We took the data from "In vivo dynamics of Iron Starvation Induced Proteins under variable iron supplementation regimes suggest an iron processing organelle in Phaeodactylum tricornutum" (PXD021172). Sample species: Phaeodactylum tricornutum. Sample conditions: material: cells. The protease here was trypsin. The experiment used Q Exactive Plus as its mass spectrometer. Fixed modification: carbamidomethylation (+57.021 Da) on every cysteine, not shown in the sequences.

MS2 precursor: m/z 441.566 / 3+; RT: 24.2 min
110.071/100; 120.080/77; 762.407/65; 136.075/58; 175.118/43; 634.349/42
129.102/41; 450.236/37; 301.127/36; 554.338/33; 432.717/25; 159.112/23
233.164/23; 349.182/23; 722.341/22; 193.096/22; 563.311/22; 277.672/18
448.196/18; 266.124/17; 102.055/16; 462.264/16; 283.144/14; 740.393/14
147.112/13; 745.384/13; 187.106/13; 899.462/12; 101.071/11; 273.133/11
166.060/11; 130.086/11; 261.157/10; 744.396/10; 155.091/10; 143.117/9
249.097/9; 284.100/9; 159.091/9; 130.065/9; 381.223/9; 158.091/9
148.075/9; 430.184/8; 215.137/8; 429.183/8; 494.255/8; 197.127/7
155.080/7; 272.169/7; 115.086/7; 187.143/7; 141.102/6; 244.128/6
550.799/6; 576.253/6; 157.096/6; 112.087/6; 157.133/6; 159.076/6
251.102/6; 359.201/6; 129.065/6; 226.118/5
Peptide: IFYHQATLSSR
Estimated probability: 99%
Runners-up: nothing close
Elemental formula: C60H91N17O17
Theoretical neutral mass: 1321.6779 Da
Backbone bonds with an ion: 8 of 10
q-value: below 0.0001
Taxon: Phaeodactylum tricornutum
Precursor neutral mass: 1321.676 Da
Stretches of unproven order: I1-F2
Fragment matches:
101.071	imm. Q
110.071	imm. H
112.087	imm. R-NH3
120.080	imm. F
136.075	imm. Y
158.091	y1-NH3
175.118	y1
187.143	int(TL-CO)
197.127	int(TL-H2O)
215.137	int(TL)
233.164	a2
261.157	b2
266.124	int(HQ)
273.133	int(YH-CO)
301.127	int(YH)
349.182	y3
429.183	int(YHQ)
448.196	int(FYH)
450.236	y8(2+)
462.264	y4
563.311	y5
576.253	int(FYHQ)
634.349	y6
744.396	y7-H2O
745.384	y7-NH3
762.407	y7
899.462	y8